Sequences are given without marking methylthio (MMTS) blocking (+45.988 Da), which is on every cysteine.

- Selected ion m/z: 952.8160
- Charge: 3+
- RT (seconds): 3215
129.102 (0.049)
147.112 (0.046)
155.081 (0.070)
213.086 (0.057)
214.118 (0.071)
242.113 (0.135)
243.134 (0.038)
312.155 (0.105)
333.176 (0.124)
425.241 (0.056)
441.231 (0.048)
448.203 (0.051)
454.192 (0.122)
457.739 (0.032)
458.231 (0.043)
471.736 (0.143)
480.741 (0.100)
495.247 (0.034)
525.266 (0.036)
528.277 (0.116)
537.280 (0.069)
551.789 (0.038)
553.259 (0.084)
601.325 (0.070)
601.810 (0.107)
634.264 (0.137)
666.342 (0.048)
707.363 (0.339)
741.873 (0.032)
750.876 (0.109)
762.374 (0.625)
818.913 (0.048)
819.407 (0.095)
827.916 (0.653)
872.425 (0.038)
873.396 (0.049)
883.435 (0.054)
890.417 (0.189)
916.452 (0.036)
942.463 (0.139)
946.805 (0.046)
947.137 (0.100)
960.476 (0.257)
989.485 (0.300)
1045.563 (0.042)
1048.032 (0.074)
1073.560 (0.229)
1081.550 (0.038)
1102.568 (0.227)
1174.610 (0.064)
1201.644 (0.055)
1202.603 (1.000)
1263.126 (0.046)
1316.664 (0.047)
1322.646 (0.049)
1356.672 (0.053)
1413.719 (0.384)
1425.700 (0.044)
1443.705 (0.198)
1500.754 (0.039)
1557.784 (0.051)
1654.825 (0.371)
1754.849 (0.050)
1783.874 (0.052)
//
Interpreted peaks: 129.102 is y1-H2O, 147.112 is y1, 155.081 is int PG, 213.086 is int DP, 242.113 is int PGS, 243.134 is int LE, 312.155 is int PDV, 333.176 is y3, 425.241 is int PDVI, 441.231 is int PTLE, 448.203 is y4, 454.192 is int PGSPD, 471.736 is b8-H2O^2, 480.741 is b8^2, 495.247 is y9^2, 528.277 is b9-H2O^2, 537.280 is b9^2, 551.789 is y10^2, 553.259 is int PGSPDV, 601.325 is y11^2, 601.810 is b10^2, 634.264 is y6, 707.363 is y13^2, 741.873 is y14-H2O^2, 750.876 is y14^2, 762.374 is b6, 818.913 is y16-H2O^2, 819.407 is y16-H2O^2 iso1, 827.916 is y16^2, 873.396 is y8-NH3, 883.435 is y17-H2O^2, 890.417 is y8, 942.463 is b8-H2O, 946.805 is precursor-H2O^3, 947.137 is precursor-NH3^3, 960.476 is b8, 989.485 is y9, 1045.563 is a9, 1048.032 is b19^2, 1073.560 is b9, 1102.568 is y10, 1174.610 is a10, 1201.644 is y11, 1202.603 is b10, 1316.664 is y12, 1356.672 is b12, 1413.719 is y13, 1425.700 is b13-H2O, 1443.705 is b13, 1500.754 is y14, 1557.784 is y15, 1654.825 is y16, 1754.849 is b16, 1783.874 is y17
Proposed sequence: TIREFDPTLEPGSPDVIVQKGEDGEK 99%
Modified residues: none; Calculated monoisotopic mass: 2855.4189 Da; Precursor error: +2.5 ppm; Stretches of unproven order: T1-D6, P7-T8, G21-E22, G24-E25

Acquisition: Cleavage enzyme: trypsin. The experiment used HCD for fragmentation.